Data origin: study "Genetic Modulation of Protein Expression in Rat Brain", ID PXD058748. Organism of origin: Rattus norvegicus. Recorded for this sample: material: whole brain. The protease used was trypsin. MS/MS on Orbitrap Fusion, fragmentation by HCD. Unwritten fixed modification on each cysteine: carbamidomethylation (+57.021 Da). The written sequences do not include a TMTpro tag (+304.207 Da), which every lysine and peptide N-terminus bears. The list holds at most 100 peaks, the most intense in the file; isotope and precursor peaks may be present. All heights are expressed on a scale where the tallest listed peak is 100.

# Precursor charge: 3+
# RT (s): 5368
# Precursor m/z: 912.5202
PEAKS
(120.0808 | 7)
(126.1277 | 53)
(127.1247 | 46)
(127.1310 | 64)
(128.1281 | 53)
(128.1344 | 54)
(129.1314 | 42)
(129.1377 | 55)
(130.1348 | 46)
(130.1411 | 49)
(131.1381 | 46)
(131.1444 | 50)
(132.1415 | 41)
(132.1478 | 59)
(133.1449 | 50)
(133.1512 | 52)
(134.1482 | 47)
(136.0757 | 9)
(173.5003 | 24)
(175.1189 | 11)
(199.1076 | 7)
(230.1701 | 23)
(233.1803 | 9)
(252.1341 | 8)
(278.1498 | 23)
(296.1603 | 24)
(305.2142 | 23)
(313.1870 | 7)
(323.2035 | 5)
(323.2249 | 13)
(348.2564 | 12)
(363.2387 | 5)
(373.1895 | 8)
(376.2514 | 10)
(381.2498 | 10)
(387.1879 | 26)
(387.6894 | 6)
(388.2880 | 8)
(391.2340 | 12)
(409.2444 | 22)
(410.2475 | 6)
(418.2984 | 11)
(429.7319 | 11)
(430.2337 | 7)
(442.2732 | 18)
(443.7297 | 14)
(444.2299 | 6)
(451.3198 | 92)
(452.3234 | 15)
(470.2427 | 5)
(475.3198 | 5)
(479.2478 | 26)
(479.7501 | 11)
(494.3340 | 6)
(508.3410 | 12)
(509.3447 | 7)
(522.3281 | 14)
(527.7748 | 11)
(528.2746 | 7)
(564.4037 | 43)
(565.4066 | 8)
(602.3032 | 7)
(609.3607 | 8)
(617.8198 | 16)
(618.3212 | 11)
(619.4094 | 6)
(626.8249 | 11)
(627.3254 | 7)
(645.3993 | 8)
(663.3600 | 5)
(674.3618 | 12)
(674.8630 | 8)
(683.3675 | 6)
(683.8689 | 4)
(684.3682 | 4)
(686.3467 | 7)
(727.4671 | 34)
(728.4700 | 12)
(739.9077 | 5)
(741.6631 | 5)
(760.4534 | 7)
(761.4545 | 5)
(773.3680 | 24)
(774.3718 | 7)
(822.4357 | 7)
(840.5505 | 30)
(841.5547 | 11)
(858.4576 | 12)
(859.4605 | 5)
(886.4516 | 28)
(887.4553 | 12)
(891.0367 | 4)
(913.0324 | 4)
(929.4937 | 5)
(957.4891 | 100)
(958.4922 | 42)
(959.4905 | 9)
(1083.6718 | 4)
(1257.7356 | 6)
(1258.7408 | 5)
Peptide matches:
1. HCGNIAPPTIISSGSVLYIK	99%
Modified residues: only the fixed ones | Chemical formula: C111[13C]14H205N27[15N]4O34S | Theoretical neutral mass: 2734.5337 Da | Intensity explained: 85% | Backbone bonds with an ion: 14 of 19 | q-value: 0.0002 | Neutral mass: 2734.539 Da
Peaks accounted for: 126.1277 is reporter ion | 127.1247 is reporter ion | 127.1310 is reporter ion | 128.1281 is reporter ion | 128.1344 is reporter ion | 129.1314 is reporter ion | 129.1377 is reporter ion | 130.1348 is reporter ion | 130.1411 is reporter ion | 131.1381 is reporter ion | 131.1444 is reporter ion | 132.1415 is reporter ion | 132.1478 is reporter ion | 133.1449 is reporter ion | 133.1512 is reporter ion | 134.1482 is reporter ion | 136.0757 is immonium Y | 199.1076 is internal PT | 278.1498 is internal PPT-H2O | 296.1603 is internal PPT | 305.2142 is tag ion | 387.1879 is b4++ | 387.6894 is b4++ 13C | 409.2444 is internal PPTI | 410.2475 is internal PPTI 13C | 442.2732 is b1+ | 443.7297 is b5++ | 444.2299 is b5++ 13C | 451.3198 is y1+ | 452.3234 is y1+ 13C | 470.2427 is b6-H2O++ | 479.2478 is b6++ | 479.7501 is b6++ 13C | 522.3281 is internal PPTII | 527.7748 is b7++ | 528.2746 is b7++ 13C | 564.4037 is y2+ | 565.4066 is y2+ 13C | 602.3032 is b2+ | 609.3607 is internal PPTIIS | 617.8198 is b9-H2O++ | 618.3212 is b9-H2O++ 13C | 626.8249 is b9++ | 627.3254 is b9++ 13C | 674.3618 is b10-H2O++ | 674.8630 is b10-H2O++ 13C | 683.3675 is b10++ | 683.8689 is b10++ 13C | 684.3682 is b10++ 13C2 | 727.4671 is y3+ | 728.4700 is y3+ 13C | 739.9077 is b11++ | 773.3680 is b4+ | 774.3718 is b4+ 13C | 840.5505 is y4+ | 841.5547 is y4+ 13C | 858.4576 is a5+ | 859.4605 is a5+ 13C | 886.4516 is b5+ | 887.4553 is b5+ 13C | 929.4937 is a6+ | 957.4891 is b6+ | 958.4922 is b6+ 13C | 959.4905 is b6+ 13C2 | 1083.6718 is y7+ | 1257.7356 is y9+ | 1258.7408 is y9+ 13C